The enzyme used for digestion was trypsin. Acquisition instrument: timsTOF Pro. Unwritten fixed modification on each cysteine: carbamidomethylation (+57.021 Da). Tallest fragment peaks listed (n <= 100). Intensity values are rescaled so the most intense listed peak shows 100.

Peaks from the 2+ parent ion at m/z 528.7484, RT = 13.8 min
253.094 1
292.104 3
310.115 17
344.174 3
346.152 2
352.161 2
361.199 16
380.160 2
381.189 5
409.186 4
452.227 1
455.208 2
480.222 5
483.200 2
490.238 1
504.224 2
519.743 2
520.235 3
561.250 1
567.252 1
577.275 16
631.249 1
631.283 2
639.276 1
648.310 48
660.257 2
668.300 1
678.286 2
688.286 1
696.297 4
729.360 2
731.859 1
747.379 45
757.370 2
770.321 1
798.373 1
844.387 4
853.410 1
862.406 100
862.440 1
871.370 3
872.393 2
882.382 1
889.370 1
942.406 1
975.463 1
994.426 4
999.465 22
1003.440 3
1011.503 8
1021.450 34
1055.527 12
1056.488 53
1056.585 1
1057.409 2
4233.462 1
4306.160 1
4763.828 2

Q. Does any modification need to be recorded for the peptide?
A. None to report.

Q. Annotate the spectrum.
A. 361.199 = y2+ +WR, 490.238 = y3+ +E, 577.275 = y4+ +S, 648.310 = y5+ +A, 747.379 = y6+ +V, 862.406 = y7+ +D, 999.465 = y8+ +H, 310.115 = b3+ +GHD, 409.186 = b4+ +V, 480.222 = b5+ +A, 567.252 = b6+ +S, 696.297 = b7+ +E, 882.382 = b8+ +W, 344.174 = y2-NH3+, 631.283 = y5-NH3+, 292.104 = b3-H2O+, 678.286 = b7-H2O+, 381.189 = a4+, 452.227 = a5+, 668.300 = a7+, 519.743 = precursor-H2O++, 520.235 = precursor-NH3++, 1056.488 = precursor+, 253.094 = int HD, 352.161 = int HDV

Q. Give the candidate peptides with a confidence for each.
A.
1. GHDVASEWR | 99%

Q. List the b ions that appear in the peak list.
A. b3, b4, b5, b6, b7 and b8.

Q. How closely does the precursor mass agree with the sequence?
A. The theoretical m/z is 528.7465, which gives an error of +3.6 ppm.

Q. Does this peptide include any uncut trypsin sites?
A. Missed sites: 0.